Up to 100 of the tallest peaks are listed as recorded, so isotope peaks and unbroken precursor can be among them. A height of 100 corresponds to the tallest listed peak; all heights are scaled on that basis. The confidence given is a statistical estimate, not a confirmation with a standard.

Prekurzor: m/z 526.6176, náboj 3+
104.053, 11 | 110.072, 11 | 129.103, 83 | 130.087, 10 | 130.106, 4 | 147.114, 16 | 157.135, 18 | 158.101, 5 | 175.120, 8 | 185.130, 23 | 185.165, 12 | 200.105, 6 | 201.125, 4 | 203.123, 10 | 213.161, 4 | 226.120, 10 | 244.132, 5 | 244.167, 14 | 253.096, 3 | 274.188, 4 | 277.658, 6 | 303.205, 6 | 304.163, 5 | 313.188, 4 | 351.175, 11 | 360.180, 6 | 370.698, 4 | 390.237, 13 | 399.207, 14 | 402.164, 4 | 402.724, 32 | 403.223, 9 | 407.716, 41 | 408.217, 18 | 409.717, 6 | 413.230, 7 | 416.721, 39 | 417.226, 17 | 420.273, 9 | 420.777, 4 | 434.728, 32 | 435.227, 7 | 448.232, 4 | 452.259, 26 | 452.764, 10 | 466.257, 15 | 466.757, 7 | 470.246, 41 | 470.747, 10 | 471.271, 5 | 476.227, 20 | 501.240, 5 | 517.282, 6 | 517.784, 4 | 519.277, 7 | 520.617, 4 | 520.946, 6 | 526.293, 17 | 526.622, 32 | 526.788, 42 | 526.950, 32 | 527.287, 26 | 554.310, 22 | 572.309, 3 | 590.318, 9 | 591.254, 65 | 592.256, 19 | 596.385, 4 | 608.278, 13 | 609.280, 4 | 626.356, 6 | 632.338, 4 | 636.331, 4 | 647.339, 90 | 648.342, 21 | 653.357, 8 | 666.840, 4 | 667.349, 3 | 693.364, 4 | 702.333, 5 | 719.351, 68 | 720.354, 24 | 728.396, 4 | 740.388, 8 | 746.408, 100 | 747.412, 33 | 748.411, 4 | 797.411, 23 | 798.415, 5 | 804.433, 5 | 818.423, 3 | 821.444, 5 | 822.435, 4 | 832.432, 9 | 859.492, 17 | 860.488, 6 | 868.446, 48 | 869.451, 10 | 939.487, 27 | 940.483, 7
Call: RDGFDKIVGAESGVK (0.99)
Calculated monoisotopic mass: 1576.8209 Da
Error: +6.4 ppm
Share of listed intensity explained: 53%
Bond coverage: 11 of 14
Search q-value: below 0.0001
Protein match: D-ribose-binding protein (DEACI_0955, A0A8S0W7J6)
Protein positions: 191-205
Annotation: y1 147.114; y3 303.205; y4 390.237; y5 519.277; y6 590.318; y7 647.339; y8 746.408; y9 859.492; b4 476.227; b5 591.254; b6 719.351; b6^2 360.180; b7 832.432; b7^2 416.721; b8^2 466.257; b13^2 666.840; y1-H2O 129.103; y1-NH3 130.087; y6-H2O 572.309; y8-H2O 728.396; b6-H2O^2 351.175; b7-H2O^2 407.716; a4 448.232; precursor-H2O^3 520.617; precursor-NH3^3 520.946; IV-CO internal 185.165; IV internal 213.161; DK internal 244.132; y1-H2O iso1 130.106; b7-H2O^2 iso1 408.217; b7^2 iso1 417.226; b8^2 iso1 466.757; b5 iso1 592.256; y7 iso1 648.342; b6 iso1 720.354; y8 iso1 747.412; y8 iso2 748.411; y9 iso1 860.488

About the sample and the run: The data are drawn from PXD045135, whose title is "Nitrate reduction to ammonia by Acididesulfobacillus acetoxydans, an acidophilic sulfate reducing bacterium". Biological source: Acididesulfobacillus acetoxydans. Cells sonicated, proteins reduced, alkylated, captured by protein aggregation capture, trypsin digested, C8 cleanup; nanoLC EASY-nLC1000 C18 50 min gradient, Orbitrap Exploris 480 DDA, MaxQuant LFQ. Recorded for this sample: strain: DSM 29876; material: cells; medium: anoxic basal medium with glycerol and yeast extract; time: mid-exponential phase; treatment: sulfate as electron acceptor (20 mM sulfate). The protease used was trypsin. Run on Orbitrap Exploris 480, fragmented with HCD.